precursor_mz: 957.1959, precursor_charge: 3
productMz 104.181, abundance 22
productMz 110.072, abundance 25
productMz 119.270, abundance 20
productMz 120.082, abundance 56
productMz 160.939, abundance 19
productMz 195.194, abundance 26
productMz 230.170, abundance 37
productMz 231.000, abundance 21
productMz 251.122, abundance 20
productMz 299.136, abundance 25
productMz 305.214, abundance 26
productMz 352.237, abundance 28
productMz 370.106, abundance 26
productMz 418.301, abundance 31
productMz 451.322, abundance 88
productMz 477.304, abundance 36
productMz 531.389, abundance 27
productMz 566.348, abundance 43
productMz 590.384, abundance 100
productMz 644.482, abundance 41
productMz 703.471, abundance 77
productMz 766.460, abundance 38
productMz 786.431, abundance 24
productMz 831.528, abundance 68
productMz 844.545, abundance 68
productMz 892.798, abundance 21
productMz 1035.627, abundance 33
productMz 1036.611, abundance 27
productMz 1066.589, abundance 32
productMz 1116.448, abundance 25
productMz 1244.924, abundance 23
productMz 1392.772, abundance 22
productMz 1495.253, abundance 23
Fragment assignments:
- y1 +K(tmtpro), 451.322
- y2 +D, 566.348
- y4 +SL, 766.460
- y7 +GGW, 1066.589
- b2 +(tmtpro)-TA, 477.304
- b3 +L, 590.384
- b4 +L, 703.471
- b5 +Q, 831.528
- b7 +GF, 1035.627
- b10 +ELD, 1392.772
- int(PSN), 299.136
- imm(F), 120.082
- whole tag, 305.214
Proposed sequence: (tmtpro)-TALLQGFELDPSNLGGWSLDK(tmtpro) [very strong, 99%]
PTMs: a TMTpro tag on the N-terminus and a TMTpro tag on K21; Mass error: +4.9 ppm; Species: Mus musculus; Precursor neutral mass: 2868.566 Da; Stretches of unproven order: T1-A2, G6-F7, E8-D10, P11-L14, G15-W17, S18-L19

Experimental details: Taxon: Mus musculus. Experimental condition: material: medial prefrontal cortex. Proteolysis: trypsin. The spectra were recorded on Orbitrap Fusion Lumos.